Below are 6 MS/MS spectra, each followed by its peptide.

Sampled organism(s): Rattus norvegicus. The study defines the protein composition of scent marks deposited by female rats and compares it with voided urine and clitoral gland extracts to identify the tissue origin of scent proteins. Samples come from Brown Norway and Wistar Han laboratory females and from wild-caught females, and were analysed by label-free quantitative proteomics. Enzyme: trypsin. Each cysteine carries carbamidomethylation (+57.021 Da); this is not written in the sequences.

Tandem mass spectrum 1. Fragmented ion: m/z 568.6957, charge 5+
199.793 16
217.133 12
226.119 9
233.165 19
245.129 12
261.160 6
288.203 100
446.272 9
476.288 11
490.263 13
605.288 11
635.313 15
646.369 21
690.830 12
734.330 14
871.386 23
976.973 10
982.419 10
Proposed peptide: SKFLINGKPFYFQGVNKHEDSDIR [0.90]
Annotated peaks: 217.133 is PF-CO internal, 233.165 is FL-CO internal, 245.129 is PF internal, 261.160 is FL internal, 288.203 is y2, 476.288 is b4, 490.263 is y4, 605.288 is y5, 635.313 is y11²⁺, 690.830 is y12-NH3²⁺, 734.330 is y6, 871.386 is y7

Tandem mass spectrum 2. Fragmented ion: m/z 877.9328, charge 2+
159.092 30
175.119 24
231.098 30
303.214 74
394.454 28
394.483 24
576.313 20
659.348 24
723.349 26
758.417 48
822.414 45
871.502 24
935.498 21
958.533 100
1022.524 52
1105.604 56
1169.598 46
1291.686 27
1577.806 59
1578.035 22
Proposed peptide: LNGDWFSIVM[Oxidation]ASDKR [0.99]
Annotated peaks: 159.092 is immonium W, 175.119 is y1, 303.214 is y2, 576.313 is y5, 659.348 is y6-CH4SO, 723.349 is y6, 758.417 is y7-CH4SO, 822.414 is y7, 871.502 is y8-CH4SO, 935.498 is y8, 958.533 is y9-CH4SO, 1022.524 is y9, 1105.604 is y10-CH4SO, 1169.598 is y10, 1291.686 is y11-CH4SO

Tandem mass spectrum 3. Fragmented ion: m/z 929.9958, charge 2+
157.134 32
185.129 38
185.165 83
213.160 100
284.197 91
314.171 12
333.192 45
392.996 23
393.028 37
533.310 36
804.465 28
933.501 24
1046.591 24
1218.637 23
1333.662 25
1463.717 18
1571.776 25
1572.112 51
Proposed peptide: VIALEDGDLEATVTVWK [0.99]
Annotated peaks: 157.134 is IA-CO internal, 185.129 is IA internal, 185.165 is a2, 213.160 is b2, 284.197 is b3, 314.171 is ALE internal, 333.192 is y2, 533.310 is y4, 804.465 is y7, 933.501 is y8, 1046.591 is y9, 1218.637 is y11, 1333.662 is y12

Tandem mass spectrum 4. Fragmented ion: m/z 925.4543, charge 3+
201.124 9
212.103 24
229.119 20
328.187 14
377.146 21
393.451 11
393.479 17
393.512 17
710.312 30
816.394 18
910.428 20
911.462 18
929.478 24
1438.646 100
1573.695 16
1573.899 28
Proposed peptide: DIVMTQGALPNPVPSGESASITCQSSK [0.90]
Annotated peaks: 201.124 is a2, 212.103 is PN internal, 229.119 is b2, 328.187 is b3, 710.312 is y6, 816.394 is b8, 910.428 is y8, 911.462 is b9-H2O, 929.478 is b9, 1438.646 is y14

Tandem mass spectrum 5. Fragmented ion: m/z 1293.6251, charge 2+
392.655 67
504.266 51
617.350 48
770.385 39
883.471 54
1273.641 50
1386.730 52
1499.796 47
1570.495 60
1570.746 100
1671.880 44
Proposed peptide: MFSEEYQTALLENYHLILDEK [0.90]
Annotated peaks: 504.266 is y4, 617.350 is y5, 1273.641 is y10, 1386.730 is y11, 1499.796 is y12, 1671.880 is y14

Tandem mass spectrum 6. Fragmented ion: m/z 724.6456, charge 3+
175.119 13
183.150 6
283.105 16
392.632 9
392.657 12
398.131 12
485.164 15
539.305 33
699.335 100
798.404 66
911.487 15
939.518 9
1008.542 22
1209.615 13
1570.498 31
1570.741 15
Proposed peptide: EGNDSCQGDSGGPLVCGGHLR [0.90]
Annotated peaks: 175.119 is y1, 283.105 is b3-H2O, 398.131 is b4-H2O, 485.164 is b5-H2O, 539.305 is y5, 699.335 is y6, 798.404 is y7, 911.487 is y8, 1008.542 is y9, 1209.615 is y12